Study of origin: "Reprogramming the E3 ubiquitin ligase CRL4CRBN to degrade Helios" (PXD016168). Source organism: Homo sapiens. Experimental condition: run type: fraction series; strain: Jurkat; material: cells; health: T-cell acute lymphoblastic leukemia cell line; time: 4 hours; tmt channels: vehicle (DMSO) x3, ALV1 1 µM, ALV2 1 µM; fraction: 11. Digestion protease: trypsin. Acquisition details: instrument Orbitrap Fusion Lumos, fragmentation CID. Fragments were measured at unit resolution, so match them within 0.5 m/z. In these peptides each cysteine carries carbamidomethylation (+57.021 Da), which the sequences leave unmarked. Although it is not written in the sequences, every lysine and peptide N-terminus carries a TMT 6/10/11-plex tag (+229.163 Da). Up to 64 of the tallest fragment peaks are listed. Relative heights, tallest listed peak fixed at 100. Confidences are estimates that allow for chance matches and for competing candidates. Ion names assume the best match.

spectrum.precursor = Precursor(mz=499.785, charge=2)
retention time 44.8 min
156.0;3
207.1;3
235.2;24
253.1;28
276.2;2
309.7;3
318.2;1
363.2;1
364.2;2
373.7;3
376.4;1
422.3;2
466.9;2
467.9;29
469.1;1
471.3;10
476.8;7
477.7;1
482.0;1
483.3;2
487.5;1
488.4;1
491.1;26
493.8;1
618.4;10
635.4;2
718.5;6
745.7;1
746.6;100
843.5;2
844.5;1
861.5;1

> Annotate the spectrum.
156.0 [y1], 235.2 [y2-H2O], 253.1 [y2], 471.3 [b3], 491.1 [precursor-H2O++], 618.4 [b4], 718.5 [a5], 746.6 [b5], 843.5 [b6]

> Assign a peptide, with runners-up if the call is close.
1. AGIFQPH (prob. 0.98)

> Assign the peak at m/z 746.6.
That peak, m/z 746.6, is b5: the first 5 residues (AGIFQ), charge 1+.